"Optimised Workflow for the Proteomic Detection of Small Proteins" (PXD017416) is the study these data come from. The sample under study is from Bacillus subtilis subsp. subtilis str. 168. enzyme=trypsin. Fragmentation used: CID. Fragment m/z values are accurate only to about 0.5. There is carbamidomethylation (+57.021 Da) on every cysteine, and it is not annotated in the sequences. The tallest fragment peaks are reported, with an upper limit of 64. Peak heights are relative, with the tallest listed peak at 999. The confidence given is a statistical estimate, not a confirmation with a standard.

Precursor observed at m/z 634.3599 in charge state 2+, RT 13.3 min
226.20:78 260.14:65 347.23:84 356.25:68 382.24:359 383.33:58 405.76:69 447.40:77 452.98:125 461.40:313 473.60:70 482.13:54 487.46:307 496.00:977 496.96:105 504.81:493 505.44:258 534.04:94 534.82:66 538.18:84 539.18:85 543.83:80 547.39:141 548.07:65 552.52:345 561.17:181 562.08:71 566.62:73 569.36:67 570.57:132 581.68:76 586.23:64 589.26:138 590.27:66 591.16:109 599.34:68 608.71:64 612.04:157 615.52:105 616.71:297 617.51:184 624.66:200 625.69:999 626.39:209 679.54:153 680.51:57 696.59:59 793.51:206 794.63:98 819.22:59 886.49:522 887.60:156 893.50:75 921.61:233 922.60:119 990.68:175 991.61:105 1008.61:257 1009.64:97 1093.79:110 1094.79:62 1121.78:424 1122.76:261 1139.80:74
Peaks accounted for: 625.69 = precursor-H2O^2+, 886.49 = y8, 504.81 = b9^2+, 1121.78 = b10, 382.24 = b3, 461.40 = b4-H2O or b8^2+, 1122.76 = b10 13C, 1008.61 = b9, 921.61 = b8, 793.51 = b7, 990.68 = b9-H2O, 887.60 = y8 13C, 679.54 = b6, 589.26 = y5, 922.60 = b8 13C, 794.63 = b7 13C, 1009.64 = b9 13C, 347.23 = y3, 226.20 = b2, 893.50 = a8, 566.62 = b5, 590.27 = y5 13C, 260.14 = y2, 383.33 = b3 13C, 680.51 = b6 13C
Candidate peptides:
- PQRPSLNQSIK: almost certain, 99%
Error: +0.6 ppm
Explained intensity: 50%
Source protein: Cell division protein FtsZ (ftsZ, P17865)
Residues: 325-335
Species: Bacillus subtilis
Measured neutral mass: 1266.705 Da
Order taken from the database: P1-Q2, P4-S5